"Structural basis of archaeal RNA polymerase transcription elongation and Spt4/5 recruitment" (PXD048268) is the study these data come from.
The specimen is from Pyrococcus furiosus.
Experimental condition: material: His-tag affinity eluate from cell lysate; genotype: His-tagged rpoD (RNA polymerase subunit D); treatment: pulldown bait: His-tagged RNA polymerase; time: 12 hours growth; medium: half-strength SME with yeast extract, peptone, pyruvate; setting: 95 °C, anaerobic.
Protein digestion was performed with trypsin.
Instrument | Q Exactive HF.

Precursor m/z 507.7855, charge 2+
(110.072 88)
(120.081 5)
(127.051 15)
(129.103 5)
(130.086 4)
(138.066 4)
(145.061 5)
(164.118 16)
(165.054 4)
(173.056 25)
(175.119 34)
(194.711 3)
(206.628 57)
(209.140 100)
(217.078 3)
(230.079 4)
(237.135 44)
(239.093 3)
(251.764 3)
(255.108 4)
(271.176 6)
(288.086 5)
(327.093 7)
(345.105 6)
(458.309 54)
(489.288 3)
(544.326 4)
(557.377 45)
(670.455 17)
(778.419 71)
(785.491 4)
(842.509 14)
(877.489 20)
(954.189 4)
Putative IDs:
#1 GDGDLVGLIR (confidence 99%)
Calculated mass: 1013.5506 Da
Intensity explained: 32%
Cleavages seen: 6 of 9
Taxon: Pyrococcus furiosus
Annotation: 145.06 is a2, 173.06 is b2, 175.12 is y1, 230.08 is b3, 271.18 is y2-NH3, 327.09 is b4-H2O, 345.11 is b4, 458.31 is y4, 557.38 is y5, 670.46 is y6, 785.49 is y7, 842.51 is y8